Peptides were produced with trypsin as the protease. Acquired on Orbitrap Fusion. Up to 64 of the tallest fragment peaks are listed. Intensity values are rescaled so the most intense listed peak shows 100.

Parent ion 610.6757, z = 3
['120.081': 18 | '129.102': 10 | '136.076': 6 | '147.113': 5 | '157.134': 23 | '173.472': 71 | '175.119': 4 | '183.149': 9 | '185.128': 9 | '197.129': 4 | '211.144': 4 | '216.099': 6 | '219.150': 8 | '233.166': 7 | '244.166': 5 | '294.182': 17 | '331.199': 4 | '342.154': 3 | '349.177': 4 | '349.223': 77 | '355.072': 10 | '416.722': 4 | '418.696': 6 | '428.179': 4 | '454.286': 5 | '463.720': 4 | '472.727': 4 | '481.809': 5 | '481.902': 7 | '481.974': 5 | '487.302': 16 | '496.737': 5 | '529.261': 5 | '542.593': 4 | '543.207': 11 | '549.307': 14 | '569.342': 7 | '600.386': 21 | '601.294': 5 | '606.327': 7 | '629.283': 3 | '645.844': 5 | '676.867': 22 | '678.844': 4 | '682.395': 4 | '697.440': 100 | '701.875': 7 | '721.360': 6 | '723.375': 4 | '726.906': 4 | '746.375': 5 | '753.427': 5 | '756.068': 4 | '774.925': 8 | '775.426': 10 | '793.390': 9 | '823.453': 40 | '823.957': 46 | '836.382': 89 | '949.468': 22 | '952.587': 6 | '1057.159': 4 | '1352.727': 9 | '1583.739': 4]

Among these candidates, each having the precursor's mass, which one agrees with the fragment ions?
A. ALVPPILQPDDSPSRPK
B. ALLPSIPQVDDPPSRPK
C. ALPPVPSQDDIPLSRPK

Option C. In terms of matched b and y ions, the counts are 7 for A, 5 for B and 11 for C.

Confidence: near certain
Matched peaks: 129.10: y1-H2O, 147.11: y1, 157.13: a2, 185.13: b2, 244.17: y2, 294.18: PPV internal, 349.22: y6^2, 428.18: PSQD internal, 487.30: y4, 543.21: PSQDD internal, 549.31: y15^3, 600.39: y5, 606.33: PPVPSQ internal, 676.87: y12^2, 697.44: y6, 774.93: y14^2, 775.43: y14^2+i, 823.45: y15^2, 823.96: y15^2+i, 1352.73: y12